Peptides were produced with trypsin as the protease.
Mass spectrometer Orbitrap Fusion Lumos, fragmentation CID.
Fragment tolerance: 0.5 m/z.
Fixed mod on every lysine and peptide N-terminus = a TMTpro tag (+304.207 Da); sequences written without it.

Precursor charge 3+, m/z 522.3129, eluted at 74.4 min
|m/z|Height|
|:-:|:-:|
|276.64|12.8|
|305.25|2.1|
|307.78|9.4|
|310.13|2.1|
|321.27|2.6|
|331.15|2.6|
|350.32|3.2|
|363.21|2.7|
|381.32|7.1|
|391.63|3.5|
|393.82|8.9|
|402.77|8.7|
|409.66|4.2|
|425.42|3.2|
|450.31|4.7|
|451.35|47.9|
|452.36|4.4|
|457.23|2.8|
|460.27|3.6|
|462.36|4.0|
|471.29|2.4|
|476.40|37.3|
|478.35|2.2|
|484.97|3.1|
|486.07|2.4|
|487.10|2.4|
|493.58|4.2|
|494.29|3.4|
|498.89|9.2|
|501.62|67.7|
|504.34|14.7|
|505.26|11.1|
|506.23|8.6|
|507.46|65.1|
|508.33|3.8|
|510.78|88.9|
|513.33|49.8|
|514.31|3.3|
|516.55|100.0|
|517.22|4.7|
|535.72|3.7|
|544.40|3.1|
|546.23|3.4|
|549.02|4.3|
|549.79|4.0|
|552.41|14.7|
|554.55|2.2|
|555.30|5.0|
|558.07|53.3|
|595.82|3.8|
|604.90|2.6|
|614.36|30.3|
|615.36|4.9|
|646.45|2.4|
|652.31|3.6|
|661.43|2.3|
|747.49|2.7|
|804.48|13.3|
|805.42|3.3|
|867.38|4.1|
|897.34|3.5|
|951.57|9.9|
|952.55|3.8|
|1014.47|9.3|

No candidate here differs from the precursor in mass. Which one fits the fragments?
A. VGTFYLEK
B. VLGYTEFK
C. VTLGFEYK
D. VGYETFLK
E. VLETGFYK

Which one? E, VLETGFYK. Matched fragment ions of the b and y series: 2 for A, 2 for B, 5 for C, 3 for D and 11 for E.

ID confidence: confident
Matched peaks: 307.78 is y2^2, 393.82 is b5-H2O^2, 402.77 is b5^2, 451.35 is y1, 452.36 is y1 M+1, 460.27 is y5^2, 476.40 is b6^2, 516.55 is prec-H2O^3, 558.07 is b7^2, 614.36 is y2, 615.36 is y2 M+1, 646.45 is b3, 747.49 is b4, 804.48 is b5, 805.42 is b5 M+1, 951.57 is b6, 952.55 is b6 M+1